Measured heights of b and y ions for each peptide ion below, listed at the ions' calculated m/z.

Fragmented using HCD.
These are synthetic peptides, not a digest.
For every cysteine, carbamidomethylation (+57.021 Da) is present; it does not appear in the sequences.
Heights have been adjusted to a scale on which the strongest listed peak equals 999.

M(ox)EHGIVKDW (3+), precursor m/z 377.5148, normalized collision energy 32
205.0972	304	y1
274.1474	72	y4^2
320.1241	325	y2
427.7296	69	y7^2
448.2191	999	y3
471.1656	61	b4
547.2875	677	y4
584.2497	67	b5
660.3715	36	y5
683.3181	25	b6
717.3930	65	y6

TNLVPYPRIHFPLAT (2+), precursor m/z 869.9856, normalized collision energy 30
120.0655	5	y1
191.1026	11	y2
216.0979	770	b2
304.1867	9	y3
329.1819	999	b3
401.2395	189	y4
428.2504	125	b4
525.3031	5	b5
526.3060	10	y9^2
548.3079	55	y5
596.3353	33	b10^2
656.3641	112	y11^2
669.8695	49	b11^2
685.3668	8	y6
688.3665	6	b6
705.8983	21	y12^2
718.3959	28	b12^2
774.9379	37	b13^2
810.4565	25	b14^2
941.5203	8	b8
954.5519	6	y8
1051.6047	82	y9
1054.6044	13	b9
1191.6633	74	b10
1214.6681	21	y10
1311.7208	944	y11
1338.7317	144	b11
1410.7892	45	y12
1523.8733	10	y13

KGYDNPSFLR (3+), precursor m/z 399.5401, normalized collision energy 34
175.1190	999	y1
186.1237	47	b2
218.1394	21	y3^2
261.6554	20	y4^2
288.2030	467	y2
310.1818	297	y5^2
349.1870	220	b3
435.2714	877	y3
464.2140	345	b4
522.3035	837	y4
578.2569	262	b5
619.3562	229	y5

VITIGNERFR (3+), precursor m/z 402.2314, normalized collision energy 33
175.1190	135	y1
213.1598	122	b2
239.6479	88	y3^2
304.1692	17	y4^2
314.2074	9	b3
322.1874	50	y2
361.1906	17	y5^2
389.7014	131	y6^2
446.2434	176	y7^2
478.2885	22	y3
496.7672	999	y8^2
553.3093	166	y9^2
607.3311	4	y4
721.3740	5	y5
778.3954	52	y6
891.4796	7	y7
992.5272	4	y8

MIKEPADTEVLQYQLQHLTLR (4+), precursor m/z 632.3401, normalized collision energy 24
175.1190	27	y1
245.1318	91	b2
288.2030	11	y2
300.1647	8	b5^2
320.2005	16	y5^2
335.6833	15	b6^2
373.2268	15	b3
384.2298	11	y6^2
389.2507	29	y3
393.1967	42	b7^2
433.9105	31	y10^3
440.7718	34	y7^2
443.7206	95	b8^2
471.6051	121	y11^3
502.2694	46	b4
502.3347	29	y4
504.6279	60	y12^3
504.8011	66	y8^2
508.2419	284	b9^2
557.7761	179	b10^2
581.3247	22	y14^3
586.3328	519	y9^2
599.3221	12	b5
614.3181	72	b11^2
639.3937	64	y5
650.3621	552	y10^2
670.3593	37	b6
675.6970	19	y17^3
678.3474	30	b12^2
706.9041	999	y11^2
718.7112	12	y18^3
756.4383	510	y12^2
759.8791	12	b13^2
761.4095	175	y19^3
767.4523	27	y6
785.3862	66	b7
799.1042	56	y20^3
820.9596	171	y13^2
871.4834	63	y14^2
880.5363	47	y7
886.4339	49	b8
928.9969	49	y15^2
1008.5949	25	y8
1013.0418	36	y17^2
1015.4765	205	b9
1077.5631	15	y18^2
1114.5449	95	b10
1171.6582	27	y9
1227.6289	17	b11

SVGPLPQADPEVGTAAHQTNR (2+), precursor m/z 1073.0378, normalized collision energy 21
390.2096	69	y3
454.2660	126	b5
655.3270	99	y5
726.3641	69	y6
750.4145	88	b8
846.4084	587	y16^2
865.4414	869	b9
951.4769	119	y18^2
955.4704	124	y9
979.9875	660	y19^2
1054.5388	98	y10
1190.6052	88	b12
1280.6342	999	y12
1395.6611	77	y13
1466.6982	64	y14
1627.8075	48	b17
1691.8096	136	y16
1755.8661	46	b18